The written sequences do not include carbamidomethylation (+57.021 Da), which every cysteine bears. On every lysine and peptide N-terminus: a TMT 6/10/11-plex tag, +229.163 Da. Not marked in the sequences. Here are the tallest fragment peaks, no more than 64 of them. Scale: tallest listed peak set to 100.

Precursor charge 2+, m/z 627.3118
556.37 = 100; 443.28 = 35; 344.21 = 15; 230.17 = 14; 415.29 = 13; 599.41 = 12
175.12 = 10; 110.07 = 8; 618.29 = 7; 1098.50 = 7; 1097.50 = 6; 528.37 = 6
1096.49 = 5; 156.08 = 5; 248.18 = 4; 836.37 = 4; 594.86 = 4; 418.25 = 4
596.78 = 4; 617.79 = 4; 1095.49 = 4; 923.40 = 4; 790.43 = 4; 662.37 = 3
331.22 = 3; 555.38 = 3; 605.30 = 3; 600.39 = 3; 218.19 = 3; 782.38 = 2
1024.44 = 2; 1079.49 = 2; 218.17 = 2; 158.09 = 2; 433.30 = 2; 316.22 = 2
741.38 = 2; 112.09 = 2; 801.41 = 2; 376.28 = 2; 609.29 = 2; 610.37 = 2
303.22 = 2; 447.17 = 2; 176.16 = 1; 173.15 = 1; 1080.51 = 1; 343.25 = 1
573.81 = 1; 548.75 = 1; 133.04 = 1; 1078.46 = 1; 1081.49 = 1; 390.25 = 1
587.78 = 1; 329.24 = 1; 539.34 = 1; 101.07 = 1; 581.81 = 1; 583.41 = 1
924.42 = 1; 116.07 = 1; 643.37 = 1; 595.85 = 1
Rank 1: TSPFQCER (90%)
Mods: only the fixed ones | Elemental formula: C50[13C]4H85N14[15N]O17S | Calculated mass: 1252.6073 Da | Precursor error: +1.4 ppm | Cleavages seen: 5 of 7 | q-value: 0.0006 | Protein: Fibulin 7 (Fbln7, A0ABK0L7X5) | Protein positions: 350-357 | Neutral mass: 1252.609 Da
Labelled peaks: 101.07 = immonium Q, 112.09 = immonium R-NH3, 133.04 = immonium C(cam), 158.09 = y1-NH3, 175.12 = y1, 230.17 = tag ion, 303.22 = a1, 331.22 = b1, 390.25 = a2, 418.25 = b2, 447.17 = y3-NH3, 662.37 = b4, 790.43 = b5, 836.37 = y6, 923.40 = y7

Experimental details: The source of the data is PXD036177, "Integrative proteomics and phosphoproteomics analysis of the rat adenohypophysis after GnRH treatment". This sample is of Rattus norvegicus origin. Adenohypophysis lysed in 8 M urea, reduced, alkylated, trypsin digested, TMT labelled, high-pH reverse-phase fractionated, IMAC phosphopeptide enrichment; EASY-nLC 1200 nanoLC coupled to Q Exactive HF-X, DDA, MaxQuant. Sample details: material: adenohypophysis; multiplexed conditions: negative control and GnRH (gonadorelin) treated. Protease: trypsin. The method of fragmentation was HCD.